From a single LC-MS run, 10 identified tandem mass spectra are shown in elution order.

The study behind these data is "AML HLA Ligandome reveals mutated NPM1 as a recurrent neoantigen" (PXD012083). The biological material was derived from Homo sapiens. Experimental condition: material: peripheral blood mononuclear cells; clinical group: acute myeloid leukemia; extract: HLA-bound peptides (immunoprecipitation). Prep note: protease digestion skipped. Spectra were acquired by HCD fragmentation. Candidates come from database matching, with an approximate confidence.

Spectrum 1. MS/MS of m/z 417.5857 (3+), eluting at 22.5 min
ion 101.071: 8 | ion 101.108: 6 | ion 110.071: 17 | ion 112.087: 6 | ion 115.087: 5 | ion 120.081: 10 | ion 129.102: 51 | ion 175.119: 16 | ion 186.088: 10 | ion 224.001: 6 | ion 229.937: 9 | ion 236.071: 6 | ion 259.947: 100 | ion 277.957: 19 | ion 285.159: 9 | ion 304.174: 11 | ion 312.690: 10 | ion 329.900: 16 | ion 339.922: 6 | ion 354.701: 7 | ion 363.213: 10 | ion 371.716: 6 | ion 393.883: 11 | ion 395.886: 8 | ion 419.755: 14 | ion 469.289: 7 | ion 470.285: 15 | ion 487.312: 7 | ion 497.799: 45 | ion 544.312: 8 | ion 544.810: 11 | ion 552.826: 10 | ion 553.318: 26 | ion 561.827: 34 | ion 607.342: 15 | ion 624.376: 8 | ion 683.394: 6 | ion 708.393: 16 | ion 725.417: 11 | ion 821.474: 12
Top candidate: KQGVLTHGRVR, probability 0.99
Fragment matches:
| m/z | ion |
|---|---|
| 101.07 | Q immonium |
| 101.11 | a1 |
| 110.07 | H immonium |
| 112.09 | R-NH3 immonium |
| 175.12 | y1 |
| 186.09 | int(QG) |
| 285.16 | int(QGV) |
| 304.17 | y5-NH3++ |
| 312.69 | y5++ |
| 354.70 | y6-NH3++ |
| 363.21 | y6++ |
| 419.76 | y7++ |
| 469.29 | y8++ |
| 470.29 | y4-NH3 |
| 487.31 | y4 |
| 497.80 | y9++ |
| 552.83 | y10-H2O++ |
| 553.32 | y10-NH3++ |
| 561.83 | y10++ |
| 607.34 | y5-NH3 |
| 624.38 | y5 |
| 708.39 | y6-NH3 |
| 725.42 | y6 |
| 821.47 | b8 |

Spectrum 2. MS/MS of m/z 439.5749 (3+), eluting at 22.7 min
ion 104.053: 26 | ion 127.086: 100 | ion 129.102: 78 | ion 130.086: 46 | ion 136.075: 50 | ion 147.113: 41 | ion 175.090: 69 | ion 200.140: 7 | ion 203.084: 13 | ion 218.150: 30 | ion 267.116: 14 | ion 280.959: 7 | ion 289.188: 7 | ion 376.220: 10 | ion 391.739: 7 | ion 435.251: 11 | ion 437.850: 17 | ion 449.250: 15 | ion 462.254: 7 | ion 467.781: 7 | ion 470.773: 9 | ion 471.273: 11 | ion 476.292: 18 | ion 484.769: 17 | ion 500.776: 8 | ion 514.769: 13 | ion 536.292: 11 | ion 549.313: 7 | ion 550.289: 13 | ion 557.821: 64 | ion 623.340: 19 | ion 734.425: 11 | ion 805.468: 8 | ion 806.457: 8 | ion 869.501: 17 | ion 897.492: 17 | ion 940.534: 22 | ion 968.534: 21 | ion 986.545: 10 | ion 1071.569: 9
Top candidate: AMYKRKYSAAK, probability 0.99
Fragment matches:
| m/z | ion |
|---|---|
| 104.05 | M immonium |
| 129.10 | y1-H2O |
| 130.09 | y1-NH3 |
| 136.08 | Y immonium |
| 147.11 | y1 |
| 175.09 | a2 |
| 200.14 | y2-H2O |
| 203.08 | b2 |
| 218.15 | y2 |
| 289.19 | y3 |
| 376.22 | y4 |
| 462.25 | b7-H2O++ |
| 467.78 | y8-NH3++ |
| 476.29 | y8++ |
| 514.77 | b8++ |
| 549.31 | y9-NH3++ |
| 550.29 | b9++ |
| 557.82 | y9++ |
| 623.34 | y10++ |
| 805.47 | y7-H2O |
| 806.46 | y7-NH3 |

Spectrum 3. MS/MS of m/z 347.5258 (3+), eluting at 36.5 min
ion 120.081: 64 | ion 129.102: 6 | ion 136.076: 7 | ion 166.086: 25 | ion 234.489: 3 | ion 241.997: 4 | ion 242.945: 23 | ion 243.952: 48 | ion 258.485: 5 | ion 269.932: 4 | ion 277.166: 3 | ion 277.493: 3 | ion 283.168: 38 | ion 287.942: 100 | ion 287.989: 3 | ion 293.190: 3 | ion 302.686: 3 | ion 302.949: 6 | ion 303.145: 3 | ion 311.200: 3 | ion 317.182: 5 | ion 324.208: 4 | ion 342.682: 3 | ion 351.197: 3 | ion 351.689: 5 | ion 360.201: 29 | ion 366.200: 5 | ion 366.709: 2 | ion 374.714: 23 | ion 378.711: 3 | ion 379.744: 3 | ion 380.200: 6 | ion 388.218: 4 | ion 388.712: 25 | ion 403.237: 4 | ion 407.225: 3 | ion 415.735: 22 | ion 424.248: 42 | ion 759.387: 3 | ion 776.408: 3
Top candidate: YRRKDGVF, probability 0.98
Fragment matches:
| m/z | ion |
|---|---|
| 120.08 | F immonium |
| 136.08 | Y immonium |
| 166.09 | y1 |
| 302.69 | b4++ |
| 303.15 | b2-NH3 |
| 351.20 | b5-H2O++ |
| 351.69 | b5-NH3++ |
| 360.20 | b5++ |
| 380.20 | b6-NH3++ |
| 388.71 | b6++ |
| 759.39 | b6-NH3 |
| 776.41 | b6 |

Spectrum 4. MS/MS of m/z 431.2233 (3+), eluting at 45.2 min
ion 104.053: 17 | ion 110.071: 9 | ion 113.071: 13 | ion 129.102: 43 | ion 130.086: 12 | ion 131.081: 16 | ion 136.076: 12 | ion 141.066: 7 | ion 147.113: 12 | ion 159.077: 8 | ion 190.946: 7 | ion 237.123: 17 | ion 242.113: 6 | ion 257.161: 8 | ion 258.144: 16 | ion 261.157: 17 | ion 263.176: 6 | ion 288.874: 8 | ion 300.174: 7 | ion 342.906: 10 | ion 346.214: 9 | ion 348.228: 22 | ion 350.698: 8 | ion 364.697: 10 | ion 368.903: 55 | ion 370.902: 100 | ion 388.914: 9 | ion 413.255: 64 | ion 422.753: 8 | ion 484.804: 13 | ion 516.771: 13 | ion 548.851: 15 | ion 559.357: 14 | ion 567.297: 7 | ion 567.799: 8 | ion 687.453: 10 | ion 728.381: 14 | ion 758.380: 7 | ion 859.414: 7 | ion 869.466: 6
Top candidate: GTTYGRIHMQK, probability 0.90
Fragment matches:
| m/z | ion |
|---|---|
| 104.05 | M immonium |
| 110.07 | H immonium |
| 129.10 | y1-H2O |
| 130.09 | y1-NH3 |
| 131.08 | a2 |
| 136.08 | Y immonium |
| 141.07 | b2-H2O |
| 147.11 | y1 |
| 159.08 | b2 |
| 242.11 | b3-H2O |
| 257.16 | y2-H2O |
| 258.14 | y2-NH3 |
| 516.77 | y8++ |
| 567.30 | y9++ |
| 567.80 | y9++ iso1 |
| 869.47 | y7 |

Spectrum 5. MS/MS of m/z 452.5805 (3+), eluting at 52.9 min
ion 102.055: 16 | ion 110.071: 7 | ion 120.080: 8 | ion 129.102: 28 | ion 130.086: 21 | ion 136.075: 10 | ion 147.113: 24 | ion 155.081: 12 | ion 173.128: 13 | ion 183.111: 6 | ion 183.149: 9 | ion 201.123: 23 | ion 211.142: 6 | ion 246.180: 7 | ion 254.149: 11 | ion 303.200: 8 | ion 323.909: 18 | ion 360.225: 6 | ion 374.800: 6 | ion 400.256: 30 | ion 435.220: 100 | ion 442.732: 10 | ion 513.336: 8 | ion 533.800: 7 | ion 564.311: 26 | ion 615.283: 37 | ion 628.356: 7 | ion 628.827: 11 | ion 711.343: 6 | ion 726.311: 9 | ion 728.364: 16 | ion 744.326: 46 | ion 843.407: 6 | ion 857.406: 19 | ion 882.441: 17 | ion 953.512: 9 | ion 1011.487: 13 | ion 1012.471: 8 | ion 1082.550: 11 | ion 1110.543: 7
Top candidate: VEGGRTQDLPGVK, probability 0.99
Fragment matches:
| m/z | ion |
|---|---|
| 102.06 | E immonium |
| 129.10 | y1-H2O |
| 130.09 | y1-NH3 |
| 147.11 | y1 |
| 201.12 | a2 |
| 246.18 | y2 |
| 254.15 | int(PGV) |
| 303.20 | y3 |
| 400.26 | y4 |
| 513.34 | y5 |
| 564.31 | y11++ |
| 628.36 | y6 |
| 628.83 | y12++ |
| 711.34 | b7-NH3 |
| 728.36 | b7 |
| 843.41 | b8 |
| 1082.55 | a11 |
| 1110.54 | b11 |

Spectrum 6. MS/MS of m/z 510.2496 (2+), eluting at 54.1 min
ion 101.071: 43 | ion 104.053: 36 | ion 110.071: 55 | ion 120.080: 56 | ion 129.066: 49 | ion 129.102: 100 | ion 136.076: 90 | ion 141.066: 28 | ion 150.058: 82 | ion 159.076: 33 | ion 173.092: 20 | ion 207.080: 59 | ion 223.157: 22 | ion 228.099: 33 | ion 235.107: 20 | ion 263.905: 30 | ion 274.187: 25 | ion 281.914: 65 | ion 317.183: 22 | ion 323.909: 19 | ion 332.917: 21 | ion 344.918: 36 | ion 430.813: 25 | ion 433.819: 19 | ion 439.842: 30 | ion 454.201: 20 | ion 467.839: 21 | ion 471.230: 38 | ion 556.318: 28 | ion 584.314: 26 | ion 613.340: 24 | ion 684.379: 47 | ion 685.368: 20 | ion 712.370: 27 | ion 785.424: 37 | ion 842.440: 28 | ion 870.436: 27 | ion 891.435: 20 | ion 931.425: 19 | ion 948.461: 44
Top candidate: AGADRLQTGM, probability 0.99
Fragment matches:
| m/z | ion |
|---|---|
| 101.07 | a2 |
| 104.05 | M immonium |
| 129.07 | b2 |
| 150.06 | y1 |
| 207.08 | y2 |
| 454.20 | b5-NH3 |
| 471.23 | b5 |
| 556.32 | a6 |
| 584.31 | b6 |
| 684.38 | a7 |
| 712.37 | b7 |
| 870.44 | b9 |
| 891.44 | y8 |
| 931.43 | y9-NH3 |
| 948.46 | y9 |

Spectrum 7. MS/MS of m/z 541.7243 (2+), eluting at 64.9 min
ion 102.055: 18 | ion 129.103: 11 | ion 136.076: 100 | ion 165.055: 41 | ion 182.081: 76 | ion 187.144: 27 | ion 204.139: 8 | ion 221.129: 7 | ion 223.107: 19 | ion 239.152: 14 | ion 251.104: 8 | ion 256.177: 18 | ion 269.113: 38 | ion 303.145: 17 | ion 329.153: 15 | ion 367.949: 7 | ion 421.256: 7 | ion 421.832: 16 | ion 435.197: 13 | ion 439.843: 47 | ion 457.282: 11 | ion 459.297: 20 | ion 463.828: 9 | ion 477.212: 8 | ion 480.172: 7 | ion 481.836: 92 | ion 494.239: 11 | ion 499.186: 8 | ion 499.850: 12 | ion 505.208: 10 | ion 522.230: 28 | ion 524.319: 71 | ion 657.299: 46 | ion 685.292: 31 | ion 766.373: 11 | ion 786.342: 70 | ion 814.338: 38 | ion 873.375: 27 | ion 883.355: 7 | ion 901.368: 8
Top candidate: YRDSYESY, probability 0.99
Fragment matches:
| m/z | ion |
|---|---|
| 102.06 | E immonium |
| 136.08 | Y immonium |
| 182.08 | y1 |
| 251.10 | y2-H2O |
| 269.11 | y2 |
| 303.15 | b2-NH3 |
| 435.20 | b3 |
| 494.24 | a4 |
| 505.21 | b4-NH3 |
| 522.23 | b4 |
| 657.30 | a5 |
| 685.29 | b5 |
| 786.34 | a6 |
| 814.34 | b6 |
| 873.38 | a7 |
| 883.36 | b7-H2O |
| 901.37 | b7 |

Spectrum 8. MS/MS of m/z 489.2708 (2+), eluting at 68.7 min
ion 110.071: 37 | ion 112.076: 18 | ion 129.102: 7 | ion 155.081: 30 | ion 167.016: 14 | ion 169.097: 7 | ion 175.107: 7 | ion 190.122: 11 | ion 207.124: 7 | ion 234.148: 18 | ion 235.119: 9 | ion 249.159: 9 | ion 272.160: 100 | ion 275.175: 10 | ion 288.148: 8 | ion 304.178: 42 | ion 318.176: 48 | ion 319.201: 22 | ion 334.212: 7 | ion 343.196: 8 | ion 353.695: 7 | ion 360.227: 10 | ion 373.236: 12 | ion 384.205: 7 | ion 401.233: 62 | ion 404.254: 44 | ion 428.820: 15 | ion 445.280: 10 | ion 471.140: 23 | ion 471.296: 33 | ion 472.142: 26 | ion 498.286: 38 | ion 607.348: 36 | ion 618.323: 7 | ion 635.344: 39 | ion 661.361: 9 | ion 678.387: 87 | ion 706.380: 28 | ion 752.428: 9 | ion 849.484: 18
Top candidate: RMLPHAPGV, probability 0.99
Fragment matches:
| m/z | ion |
|---|---|
| 110.07 | H immonium |
| 155.08 | int(PG) |
| 169.10 | int(AP) |
| 175.11 | y2 |
| 207.12 | int(PH-CO) |
| 235.12 | int(PH) |
| 272.16 | y3 |
| 288.15 | b2 |
| 318.18 | b5++ |
| 343.20 | y4 |
| 353.70 | b6++ |
| 373.24 | a3 |
| 384.21 | b3-NH3 |
| 401.23 | b3 |
| 498.29 | b4 |
| 607.35 | a5 |
| 618.32 | b5-NH3 |
| 635.34 | b5 |
| 678.39 | a6 |
| 706.38 | b6 |

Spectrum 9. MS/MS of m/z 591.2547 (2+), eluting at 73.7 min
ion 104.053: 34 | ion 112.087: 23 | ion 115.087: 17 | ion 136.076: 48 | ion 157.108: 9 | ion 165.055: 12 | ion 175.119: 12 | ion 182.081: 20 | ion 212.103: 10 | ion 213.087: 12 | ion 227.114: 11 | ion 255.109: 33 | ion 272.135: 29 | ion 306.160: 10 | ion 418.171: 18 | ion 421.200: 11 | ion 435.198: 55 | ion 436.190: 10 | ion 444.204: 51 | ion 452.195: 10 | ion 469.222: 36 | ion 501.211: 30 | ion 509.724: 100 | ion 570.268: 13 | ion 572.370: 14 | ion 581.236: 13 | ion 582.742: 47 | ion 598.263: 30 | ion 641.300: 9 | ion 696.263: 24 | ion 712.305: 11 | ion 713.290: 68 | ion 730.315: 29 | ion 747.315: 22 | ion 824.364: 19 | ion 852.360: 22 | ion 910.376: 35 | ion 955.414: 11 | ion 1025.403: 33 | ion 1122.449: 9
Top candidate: RDYYDRMY, probability 0.99
Fragment matches:
| m/z | ion |
|---|---|
| 104.05 | M immonium |
| 112.09 | R-NH3 immonium |
| 136.08 | Y immonium |
| 182.08 | y1 |
| 255.11 | b2-NH3 |
| 272.14 | b2 |
| 418.17 | b3-NH3 |
| 435.20 | b3 |
| 452.20 | y3-NH3 |
| 469.22 | y3 |
| 570.27 | a4 |
| 581.24 | b4-NH3 |
| 582.74 | parent-NH3++ |
| 598.26 | b4 |
| 696.26 | b5-NH3 |
| 713.29 | b5 |
| 747.32 | y5 |
| 852.36 | b6-NH3 |
| 910.38 | y6 |
| 1025.40 | y7 |

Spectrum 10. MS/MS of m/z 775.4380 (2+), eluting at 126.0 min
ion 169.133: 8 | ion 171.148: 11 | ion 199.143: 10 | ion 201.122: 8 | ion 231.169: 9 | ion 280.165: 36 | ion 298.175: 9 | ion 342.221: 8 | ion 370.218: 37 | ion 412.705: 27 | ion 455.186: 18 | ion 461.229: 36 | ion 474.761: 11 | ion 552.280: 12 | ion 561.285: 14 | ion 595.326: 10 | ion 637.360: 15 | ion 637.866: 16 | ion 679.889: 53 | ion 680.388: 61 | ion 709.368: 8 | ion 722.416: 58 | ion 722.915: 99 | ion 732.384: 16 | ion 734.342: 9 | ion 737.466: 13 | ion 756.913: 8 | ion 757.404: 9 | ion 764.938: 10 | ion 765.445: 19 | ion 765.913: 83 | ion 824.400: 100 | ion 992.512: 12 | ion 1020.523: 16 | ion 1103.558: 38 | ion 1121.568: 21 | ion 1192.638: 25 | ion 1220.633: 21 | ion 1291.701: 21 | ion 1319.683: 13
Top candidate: RNVPQNDPVTVVVL, probability 0.99
Fragment matches:
| m/z | ion |
|---|---|
| 231.17 | y2 |
| 280.17 | int(PVT-H2O) |
| 298.18 | int(PVT) |
| 342.22 | a3 |
| 370.22 | b3 |
| 412.71 | b7++ |
| 455.19 | int(PQND) |
| 461.23 | b8++ |
| 552.28 | b10-H2O++ |
| 561.29 | b10++ |
| 595.33 | b5 |
| 709.37 | b6 |
| 824.40 | b7 |
| 1020.52 | b9 |
| 1103.56 | b10-H2O |
| 1121.57 | b10 |
| 1192.64 | a11 |
| 1220.63 | b11 |
| 1291.70 | a12 |
| 1319.68 | b12 |